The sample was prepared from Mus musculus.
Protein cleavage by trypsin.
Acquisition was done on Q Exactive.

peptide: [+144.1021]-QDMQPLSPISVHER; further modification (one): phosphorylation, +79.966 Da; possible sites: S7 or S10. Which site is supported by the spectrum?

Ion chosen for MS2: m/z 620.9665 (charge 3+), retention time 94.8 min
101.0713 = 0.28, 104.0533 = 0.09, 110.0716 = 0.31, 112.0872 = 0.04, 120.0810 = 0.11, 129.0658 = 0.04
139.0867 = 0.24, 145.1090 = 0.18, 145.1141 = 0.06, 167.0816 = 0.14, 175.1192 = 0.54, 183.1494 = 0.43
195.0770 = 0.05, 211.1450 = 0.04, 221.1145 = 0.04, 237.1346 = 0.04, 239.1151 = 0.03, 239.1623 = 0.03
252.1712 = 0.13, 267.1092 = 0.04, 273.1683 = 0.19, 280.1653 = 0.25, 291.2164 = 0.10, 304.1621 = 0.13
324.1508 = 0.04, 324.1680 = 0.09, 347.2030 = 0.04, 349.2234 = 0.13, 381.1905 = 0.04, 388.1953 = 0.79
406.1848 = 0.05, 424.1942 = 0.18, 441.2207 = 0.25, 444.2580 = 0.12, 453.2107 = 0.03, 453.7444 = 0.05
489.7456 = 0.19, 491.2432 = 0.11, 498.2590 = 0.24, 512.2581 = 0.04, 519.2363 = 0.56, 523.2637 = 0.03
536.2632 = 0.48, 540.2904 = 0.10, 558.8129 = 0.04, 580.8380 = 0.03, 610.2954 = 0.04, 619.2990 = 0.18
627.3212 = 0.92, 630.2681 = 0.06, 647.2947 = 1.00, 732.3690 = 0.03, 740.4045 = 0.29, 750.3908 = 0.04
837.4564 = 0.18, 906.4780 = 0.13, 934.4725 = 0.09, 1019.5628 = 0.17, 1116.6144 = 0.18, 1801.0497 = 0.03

[+144.1021]-QDMQPLS[+79.9663]PISVHER, modified at S7. y5+ at 627.3212, y6+ at 740.4045 and y7+ at 837.4564: consistent with S7, not with S10.

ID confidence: 99%
Matched peaks:
| m/z | ion |
|---|---|
| 101.07 | imm Q |
| 104.05 | imm M |
| 110.07 | imm H |
| 112.09 | imm R-NH3 |
| 145.11 | cleaved tag |
| 175.12 | y1+ |
| 183.15 | internal PL-CO |
| 211.15 | internal PL |
| 221.11 | y3++ |
| 237.13 | internal VH |
| 239.12 | internal HE-CO |
| 267.11 | internal HE |
| 273.17 | b1+ |
| 304.16 | y2+ |
| 324.17 | internal SVH |
| 388.20 | b2+ |
| 424.19 | y3-NH3+ |
| 441.22 | y3+ |
| 453.21 | internal SVHE |
| 453.74 | y8-H3PO4++ |
| 491.24 | a3+ |
| 519.24 | b3+ |
| 523.26 | y4-NH3+ |
| 540.29 | y4+ |
| 558.81 | y10-H3PO4++ |
| 610.30 | y5-NH3+ |
| 619.30 | a4+ |
| 627.32 | y5+ |
| 630.27 | b4-NH3+ |
| 647.29 | b4+ |
| 740.40 | y6+ |
| 837.46 | y7+ |
| 906.48 | y8-H3PO4+ |
| 1019.56 | y9-H3PO4+ |
| 1116.61 | y10-H3PO4+ |